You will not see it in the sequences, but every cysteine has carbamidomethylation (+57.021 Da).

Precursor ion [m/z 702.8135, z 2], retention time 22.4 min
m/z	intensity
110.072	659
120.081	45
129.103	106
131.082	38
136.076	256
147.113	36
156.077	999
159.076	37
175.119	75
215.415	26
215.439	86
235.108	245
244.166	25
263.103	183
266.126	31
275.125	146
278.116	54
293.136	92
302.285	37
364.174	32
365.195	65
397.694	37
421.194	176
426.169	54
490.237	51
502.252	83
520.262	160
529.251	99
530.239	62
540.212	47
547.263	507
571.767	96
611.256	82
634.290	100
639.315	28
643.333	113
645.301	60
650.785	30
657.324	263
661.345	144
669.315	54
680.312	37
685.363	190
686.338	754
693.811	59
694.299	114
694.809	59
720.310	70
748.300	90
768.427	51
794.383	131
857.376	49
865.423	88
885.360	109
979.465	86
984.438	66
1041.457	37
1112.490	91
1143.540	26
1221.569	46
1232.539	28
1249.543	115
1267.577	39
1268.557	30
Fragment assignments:
ion	m/z
Imm-H	110.072
Imm-F	120.081
Imm-Y	136.076
y1	156.077
a2	235.108
b2	263.103
internal GAH	266.126
y2-H2O	275.125
internal YN	278.116
y2	293.136
y3	364.174
internal HVGA	365.195
y7++	397.694
y4	421.194
b3	426.169
y9++	490.237
y5	520.262
b4	540.212
y10++	571.767
b5	611.256
y11++	645.301
y6	657.324
precursor-H2O++	693.811
precursor-NH3++	694.299
a6	720.310
b6	748.300
y7	794.383
a7	857.376
y8	865.423
b7	885.360
y9	979.465
b8	984.438
b9	1041.457
b10	1112.490
b11-NH3	1232.539
b11	1249.543
Proposed peptide: DFYNAHHVGAHH (confidence 99%)
Mods: none | Monoisotopic mass: 1403.6119 Da | Error: +0.4 ppm | Bond coverage: 11 of 11 | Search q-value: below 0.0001 | Species: Ectocarpus siliculosus | Measured neutral mass: 1403.612 Da | Order not shown by the fragments: none

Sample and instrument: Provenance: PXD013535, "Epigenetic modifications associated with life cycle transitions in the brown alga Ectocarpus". The sample originates from Ectocarpus siliculosus. Sample details: strain: Ec32; material: histones from isolated nuclei; extract: acid-extracted histones, SDS-PAGE gel band, protease digest. enzyme=trypsin. Instrument = Q Exactive HF-X; fragmentation = HCD.